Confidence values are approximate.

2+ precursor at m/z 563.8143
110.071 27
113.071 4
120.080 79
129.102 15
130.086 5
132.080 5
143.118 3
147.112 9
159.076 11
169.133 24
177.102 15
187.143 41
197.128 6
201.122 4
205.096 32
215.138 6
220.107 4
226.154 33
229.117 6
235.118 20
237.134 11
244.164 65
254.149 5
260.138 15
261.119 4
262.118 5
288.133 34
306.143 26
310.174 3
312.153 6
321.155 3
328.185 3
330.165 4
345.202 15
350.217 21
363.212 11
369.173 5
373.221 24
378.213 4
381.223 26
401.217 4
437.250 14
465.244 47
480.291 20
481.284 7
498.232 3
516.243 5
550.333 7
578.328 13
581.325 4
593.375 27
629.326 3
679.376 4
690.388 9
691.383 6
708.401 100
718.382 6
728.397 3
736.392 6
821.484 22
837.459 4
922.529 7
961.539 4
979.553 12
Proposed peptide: FGTIN(+0.98)IVHPK (confidence 99%)
Precursor mass error: -3.7 ppm
Matched intensity: 79%
Bond coverage: 9 of 9
Source protein: Phosphoserine aminotransferase (PSAT1, Q9Y617)
Position in protein: 118-127
Residues the ladder does not order: none
Peak identities: 110.071 [H immonium], 120.080 [F immonium], 129.102 [y1-H2O], 130.086 [y1-NH3], 147.112 [y1], 159.076 [int GT], 177.102 [a2], 187.143 [int TI-CO], 197.128 [int TI-H2O], 201.122 [int IN(+0.98)-CO], 205.096 [b2], 215.138 [int TI], 226.154 [y2-H2O], 229.117 [int IN(+0.98)], 235.118 [int HP], 237.134 [int VH], 244.164 [y2], 288.133 [b3-H2O], 306.143 [b3], 312.153 [int TIN(+0.98)-H2O], 328.185 [int N(+0.98)IV], 330.165 [int TIN(+0.98)], 350.217 [int IVH], 363.212 [y3-H2O], 381.223 [y3], 401.217 [b4-H2O], 465.244 [int N(+0.98)IVH], 480.291 [y4], 516.243 [b5-H2O], 593.375 [y5], 629.326 [b6-H2O], 708.401 [y6], 728.397 [b7-H2O], 821.484 [y7], 922.529 [y8], 961.539 [y9-H2O], 979.553 [y9]

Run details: The sample was prepared from Homo sapiens. Enzyme: trypsin. The data were collected using HCD fragmentation.